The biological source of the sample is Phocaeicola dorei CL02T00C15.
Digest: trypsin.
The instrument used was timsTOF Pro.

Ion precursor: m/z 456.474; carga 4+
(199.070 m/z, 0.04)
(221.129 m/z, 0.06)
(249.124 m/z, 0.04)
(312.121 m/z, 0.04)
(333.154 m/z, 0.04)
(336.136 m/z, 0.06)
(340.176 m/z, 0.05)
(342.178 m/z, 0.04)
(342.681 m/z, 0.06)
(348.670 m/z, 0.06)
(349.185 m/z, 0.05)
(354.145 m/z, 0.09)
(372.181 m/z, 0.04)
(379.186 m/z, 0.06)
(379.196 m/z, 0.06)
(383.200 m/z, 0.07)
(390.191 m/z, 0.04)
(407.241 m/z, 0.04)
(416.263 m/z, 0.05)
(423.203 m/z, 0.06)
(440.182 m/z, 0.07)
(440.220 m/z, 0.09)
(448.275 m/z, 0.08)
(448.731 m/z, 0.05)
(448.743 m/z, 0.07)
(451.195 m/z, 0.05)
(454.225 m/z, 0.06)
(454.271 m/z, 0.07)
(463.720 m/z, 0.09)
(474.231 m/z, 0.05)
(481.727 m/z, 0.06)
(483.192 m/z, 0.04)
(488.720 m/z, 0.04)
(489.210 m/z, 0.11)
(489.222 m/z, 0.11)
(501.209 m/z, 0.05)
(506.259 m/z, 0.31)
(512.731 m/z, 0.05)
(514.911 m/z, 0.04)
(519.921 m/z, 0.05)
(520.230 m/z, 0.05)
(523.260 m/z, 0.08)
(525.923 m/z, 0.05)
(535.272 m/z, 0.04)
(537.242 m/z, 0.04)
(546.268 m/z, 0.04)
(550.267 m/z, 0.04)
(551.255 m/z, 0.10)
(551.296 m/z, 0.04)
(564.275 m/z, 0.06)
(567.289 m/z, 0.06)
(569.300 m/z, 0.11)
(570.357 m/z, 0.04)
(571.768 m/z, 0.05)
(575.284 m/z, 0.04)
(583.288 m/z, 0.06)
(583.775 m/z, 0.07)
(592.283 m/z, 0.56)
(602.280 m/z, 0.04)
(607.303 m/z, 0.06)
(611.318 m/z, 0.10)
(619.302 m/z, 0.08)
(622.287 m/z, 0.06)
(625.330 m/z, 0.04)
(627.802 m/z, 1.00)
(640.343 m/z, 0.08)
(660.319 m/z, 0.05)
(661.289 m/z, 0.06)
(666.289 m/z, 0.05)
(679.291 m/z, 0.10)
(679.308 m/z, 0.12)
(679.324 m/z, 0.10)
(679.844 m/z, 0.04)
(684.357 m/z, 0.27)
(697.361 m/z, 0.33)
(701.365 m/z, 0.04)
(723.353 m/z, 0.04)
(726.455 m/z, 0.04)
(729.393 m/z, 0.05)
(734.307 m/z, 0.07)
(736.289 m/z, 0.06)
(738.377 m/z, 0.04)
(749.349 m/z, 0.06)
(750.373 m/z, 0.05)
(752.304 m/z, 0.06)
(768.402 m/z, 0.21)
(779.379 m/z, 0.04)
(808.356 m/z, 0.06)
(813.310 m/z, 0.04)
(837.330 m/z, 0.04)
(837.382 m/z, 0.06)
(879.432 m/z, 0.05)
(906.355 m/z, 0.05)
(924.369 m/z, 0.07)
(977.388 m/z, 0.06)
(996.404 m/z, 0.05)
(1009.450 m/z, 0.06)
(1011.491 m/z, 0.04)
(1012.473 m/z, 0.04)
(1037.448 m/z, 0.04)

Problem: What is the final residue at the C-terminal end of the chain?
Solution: Lysine, written K.

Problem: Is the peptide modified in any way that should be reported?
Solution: None to report.

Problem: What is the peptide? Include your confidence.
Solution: TFESHPIDQAGADHGIK 99%

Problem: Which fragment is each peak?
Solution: 221.13 -> a2; 249.12 -> b2; 340.18 -> y7-H2O²⁺; 349.19 -> y7²⁺; 440.22 -> y9-NH3²⁺; 448.73 -> y9²⁺; 451.20 -> int. ESHP; 454.27 -> y4; 501.21 -> int. FESH; 551.30 -> y5-H2O; 569.30 -> y5; 592.28 -> b11²⁺; 611.32 -> y12²⁺; 627.80 -> b12²⁺; 640.34 -> y6; 679.84 -> y13²⁺; 697.36 -> y7; 723.35 -> y14²⁺; 768.40 -> y8; 779.38 -> y15-NH3²⁺; 879.43 -> y9-NH3; 1011.49 -> y10